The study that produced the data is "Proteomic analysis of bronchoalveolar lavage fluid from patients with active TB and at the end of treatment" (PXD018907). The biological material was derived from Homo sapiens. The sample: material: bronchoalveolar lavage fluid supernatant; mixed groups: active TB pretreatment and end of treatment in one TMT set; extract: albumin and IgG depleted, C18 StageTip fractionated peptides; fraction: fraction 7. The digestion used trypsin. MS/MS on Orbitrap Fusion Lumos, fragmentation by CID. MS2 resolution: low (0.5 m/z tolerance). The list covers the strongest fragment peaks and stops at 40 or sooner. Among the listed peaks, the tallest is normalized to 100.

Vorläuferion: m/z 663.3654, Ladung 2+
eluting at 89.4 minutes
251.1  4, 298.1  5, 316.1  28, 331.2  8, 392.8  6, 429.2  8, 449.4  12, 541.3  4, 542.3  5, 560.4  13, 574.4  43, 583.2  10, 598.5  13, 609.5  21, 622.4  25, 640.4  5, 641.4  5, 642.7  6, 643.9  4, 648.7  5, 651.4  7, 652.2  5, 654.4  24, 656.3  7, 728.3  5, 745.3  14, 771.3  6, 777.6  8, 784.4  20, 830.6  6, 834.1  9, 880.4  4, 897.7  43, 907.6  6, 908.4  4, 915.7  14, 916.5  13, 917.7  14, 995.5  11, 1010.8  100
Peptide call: [TMT6plex]-TPGIWLLHC[Carbamidomethyl], 99%
Calculated monoisotopic mass: 1324.7165 Da
Error: -0.2 ppm
Intensity explained: 57%
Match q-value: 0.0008
Protein match: Ceruloplasmin (CP, P00450)
Position in protein: 1032-1040
Species: Homo sapiens
Measured neutral mass: 1324.716 Da
Termini: one end was not made by the enzyme
Stretches of unproven order: P2-I4
Annotation: b7 = 1010.8, b6 = 897.7, b8²⁺ = 574.4, y2 = 316.1, precursor-H2O²⁺ = 654.4, b5 = 784.4, b4 = 598.5, y8 = 995.5, b1 = 331.2, y3 = 429.2, y5 = 728.3, y2-H2O = 298.1, y4 = 542.3